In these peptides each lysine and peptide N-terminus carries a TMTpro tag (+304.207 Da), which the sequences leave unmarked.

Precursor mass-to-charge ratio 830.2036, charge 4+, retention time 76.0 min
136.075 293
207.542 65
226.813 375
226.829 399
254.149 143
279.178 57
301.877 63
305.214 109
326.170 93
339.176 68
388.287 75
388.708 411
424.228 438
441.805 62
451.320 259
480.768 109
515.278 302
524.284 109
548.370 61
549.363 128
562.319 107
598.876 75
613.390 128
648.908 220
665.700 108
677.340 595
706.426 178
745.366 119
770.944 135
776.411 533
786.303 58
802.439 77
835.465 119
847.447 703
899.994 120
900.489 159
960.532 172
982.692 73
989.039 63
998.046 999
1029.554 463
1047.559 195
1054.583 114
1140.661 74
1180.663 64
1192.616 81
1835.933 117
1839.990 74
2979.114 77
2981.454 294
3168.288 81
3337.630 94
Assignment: EGADVAISYLPVEEEDAQDVKK
Conf.: 99%
Mods: only the fixed ones; Theoretical neutral mass: 3316.7860 Da; Precursor error: -0.2 ppm; Explained intensity: 61%; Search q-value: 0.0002; Measured neutral mass: 3316.785 Da; Order taken from the database: E1-A3, P11-V12, V20-K21
Ions assigned:
| m/z | ion |
|---|---|
| 136.075 | Imm-Y |
| 305.214 | cleaved tag |
| 326.170 | PVE internal |
| 451.320 | y1 |
| 549.363 | y4^2+ |
| 562.319 | b3 |
| 613.390 | y5^2+ |
| 648.908 | y6^2+ |
| 665.700 | y12^3+ |
| 677.340 | b4 |
| 706.426 | y7^2+ |
| 770.944 | y8^2+ |
| 776.411 | b5 |
| 835.465 | y9^2+ |
| 847.447 | b6 |
| 899.994 | y10^2+ |
| 900.489 | y10^2+ isotope |
| 960.532 | b7 |
| 982.692 | y3 |
| 989.039 | y12-H2O^2+ |
| 998.046 | y12^2+ |
| 1029.554 | b8-H2O |
| 1047.559 | b8 |
| 1054.583 | y13^2+ |
| 1192.616 | b9-H2O |

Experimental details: Cleavage enzyme: trypsin. The instrument in this experiment was Orbitrap Fusion Lumos.